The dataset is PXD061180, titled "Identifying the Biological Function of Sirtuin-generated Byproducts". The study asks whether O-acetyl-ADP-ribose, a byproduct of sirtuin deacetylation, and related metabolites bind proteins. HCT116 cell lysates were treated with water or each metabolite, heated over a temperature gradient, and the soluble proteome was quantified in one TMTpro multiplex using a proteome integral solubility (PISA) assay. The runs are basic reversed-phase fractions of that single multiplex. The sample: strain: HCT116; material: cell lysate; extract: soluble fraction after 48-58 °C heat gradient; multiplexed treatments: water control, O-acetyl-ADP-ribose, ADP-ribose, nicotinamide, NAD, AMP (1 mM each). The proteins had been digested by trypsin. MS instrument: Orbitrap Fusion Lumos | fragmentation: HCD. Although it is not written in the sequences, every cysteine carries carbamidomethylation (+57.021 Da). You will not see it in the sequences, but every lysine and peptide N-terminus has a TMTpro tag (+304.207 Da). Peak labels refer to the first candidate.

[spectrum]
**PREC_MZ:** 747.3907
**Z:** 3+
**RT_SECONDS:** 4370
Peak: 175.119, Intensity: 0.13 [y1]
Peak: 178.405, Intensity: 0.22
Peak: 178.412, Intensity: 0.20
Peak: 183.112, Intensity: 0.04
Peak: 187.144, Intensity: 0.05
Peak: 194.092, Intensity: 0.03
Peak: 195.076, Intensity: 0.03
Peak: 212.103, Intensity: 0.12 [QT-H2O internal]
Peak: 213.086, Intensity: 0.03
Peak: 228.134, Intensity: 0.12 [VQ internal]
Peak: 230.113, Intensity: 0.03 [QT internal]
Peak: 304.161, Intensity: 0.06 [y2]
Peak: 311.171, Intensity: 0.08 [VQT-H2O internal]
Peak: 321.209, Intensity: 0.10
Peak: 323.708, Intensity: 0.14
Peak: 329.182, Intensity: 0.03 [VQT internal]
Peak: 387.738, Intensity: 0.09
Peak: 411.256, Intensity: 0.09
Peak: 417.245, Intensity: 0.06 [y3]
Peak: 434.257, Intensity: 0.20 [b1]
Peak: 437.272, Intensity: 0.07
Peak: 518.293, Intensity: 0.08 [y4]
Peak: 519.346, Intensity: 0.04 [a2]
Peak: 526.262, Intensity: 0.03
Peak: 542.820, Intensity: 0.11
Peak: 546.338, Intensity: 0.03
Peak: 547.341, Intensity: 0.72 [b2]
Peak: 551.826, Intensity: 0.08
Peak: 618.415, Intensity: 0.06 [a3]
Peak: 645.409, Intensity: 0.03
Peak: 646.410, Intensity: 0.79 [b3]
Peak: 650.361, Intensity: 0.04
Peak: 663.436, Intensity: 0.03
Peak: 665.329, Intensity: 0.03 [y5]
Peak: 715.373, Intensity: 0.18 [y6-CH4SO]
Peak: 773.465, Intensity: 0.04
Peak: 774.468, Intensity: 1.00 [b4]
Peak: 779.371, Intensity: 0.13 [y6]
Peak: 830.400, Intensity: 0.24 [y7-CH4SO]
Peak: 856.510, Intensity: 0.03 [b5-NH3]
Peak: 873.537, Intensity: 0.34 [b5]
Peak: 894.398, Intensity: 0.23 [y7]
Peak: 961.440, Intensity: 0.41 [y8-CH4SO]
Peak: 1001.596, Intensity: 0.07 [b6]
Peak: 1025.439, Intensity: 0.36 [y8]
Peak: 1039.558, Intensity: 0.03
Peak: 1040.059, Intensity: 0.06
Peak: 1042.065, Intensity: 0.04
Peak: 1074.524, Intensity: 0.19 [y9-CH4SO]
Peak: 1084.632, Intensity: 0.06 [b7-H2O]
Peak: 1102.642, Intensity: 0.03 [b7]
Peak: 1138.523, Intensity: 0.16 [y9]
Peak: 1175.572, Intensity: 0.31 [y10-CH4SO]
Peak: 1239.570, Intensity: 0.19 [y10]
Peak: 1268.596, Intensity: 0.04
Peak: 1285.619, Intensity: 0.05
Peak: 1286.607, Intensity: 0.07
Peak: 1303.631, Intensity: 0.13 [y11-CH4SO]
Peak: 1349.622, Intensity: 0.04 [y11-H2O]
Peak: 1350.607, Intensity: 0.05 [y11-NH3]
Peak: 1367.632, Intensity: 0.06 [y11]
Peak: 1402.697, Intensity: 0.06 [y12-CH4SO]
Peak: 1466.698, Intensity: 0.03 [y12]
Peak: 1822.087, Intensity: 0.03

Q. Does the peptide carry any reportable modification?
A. Yep: oxidation on M12.

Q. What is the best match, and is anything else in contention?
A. ELVQVQTLMDNM(ox)TLER, 99%

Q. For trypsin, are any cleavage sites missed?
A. No missed sites.